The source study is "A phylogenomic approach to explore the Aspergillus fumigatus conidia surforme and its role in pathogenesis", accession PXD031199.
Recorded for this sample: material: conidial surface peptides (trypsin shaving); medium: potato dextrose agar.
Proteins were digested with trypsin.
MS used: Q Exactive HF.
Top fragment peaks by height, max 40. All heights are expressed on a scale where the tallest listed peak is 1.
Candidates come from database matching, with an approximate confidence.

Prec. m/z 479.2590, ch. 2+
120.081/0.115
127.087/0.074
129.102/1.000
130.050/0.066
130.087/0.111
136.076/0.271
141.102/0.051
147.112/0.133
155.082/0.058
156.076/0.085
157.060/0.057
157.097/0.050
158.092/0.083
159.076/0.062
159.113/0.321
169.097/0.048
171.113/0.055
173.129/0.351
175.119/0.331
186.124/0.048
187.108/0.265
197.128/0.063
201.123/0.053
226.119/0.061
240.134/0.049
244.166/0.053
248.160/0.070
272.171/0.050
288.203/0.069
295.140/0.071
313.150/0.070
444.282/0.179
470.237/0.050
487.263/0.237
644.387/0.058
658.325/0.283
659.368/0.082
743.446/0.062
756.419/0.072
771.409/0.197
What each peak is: y1 +R = 175.119 | y5 = 487.263 | y7 +GN = 658.325 | y8 +I = 771.409 | b2 +SV = 187.108 | y1-17 = 158.092 | y5-17 = 470.237 | b2-18 = 169.097 | a2 = 159.113 | internal PGTG = 313.150
Peptide candidates:
1. SVIGNPGTGR (prob. 0.90)
PTMs: none; Formula: C39H68N14O14; Calculated mass: 956.5039 Da; Share of listed intensity explained: 34%; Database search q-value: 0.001; Measured neutral mass: 956.503 Da; Residues the ladder does not order: S1-V2, G4-N5, P6-G9